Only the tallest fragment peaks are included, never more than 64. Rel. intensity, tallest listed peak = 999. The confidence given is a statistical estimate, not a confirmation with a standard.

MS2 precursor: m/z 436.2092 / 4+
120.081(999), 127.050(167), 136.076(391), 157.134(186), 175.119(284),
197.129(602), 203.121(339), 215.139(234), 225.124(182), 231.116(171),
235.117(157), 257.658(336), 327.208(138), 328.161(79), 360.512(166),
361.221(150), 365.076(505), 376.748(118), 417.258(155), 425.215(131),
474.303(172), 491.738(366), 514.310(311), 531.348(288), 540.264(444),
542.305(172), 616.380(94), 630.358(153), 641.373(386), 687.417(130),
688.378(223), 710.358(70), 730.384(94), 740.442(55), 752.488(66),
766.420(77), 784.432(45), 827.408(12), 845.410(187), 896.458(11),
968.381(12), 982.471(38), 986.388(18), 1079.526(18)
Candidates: {"ELGDFTPHDSEPGKGR": "90%"}
Modified residues: none
Elemental formula: C74H112N22O27
Monoisotopic mass: 1740.8067 Da
Bond coverage: 7 of 15
Protein: PAX3- and PAX7-binding protein 1 (Paxbp1, P58501)
Position in protein: 239-254
Measured neutral mass: 1740.808 Da
Stretches of unproven order: E1-T6, S10-E11, G13-G15
Fragment assignments: 120.081 = immonium F; 540.264 = y10++; 491.738 = y9++; 257.658 = y5++; 514.310 = y5; 175.119 = y1; 215.139 = a2; 845.410 = y8; 225.124 = b2-H2O; 360.512 = y10+++; 235.117 = internal PH; 417.258 = y4; 730.384 = y7; 328.161 = y9+++; 982.471 = y9; 1079.526 = y10; 827.408 = y8-H2O

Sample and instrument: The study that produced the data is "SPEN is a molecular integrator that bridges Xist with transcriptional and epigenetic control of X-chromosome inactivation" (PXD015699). The sample derives from Mus musculus. Conditions of this sample: material: nuclear extract; extract: GFP-trap immunoprecipitate. Enzyme: trypsin. The mass spectrometer used was Q Exactive HF-X, with HCD as the fragmentation method.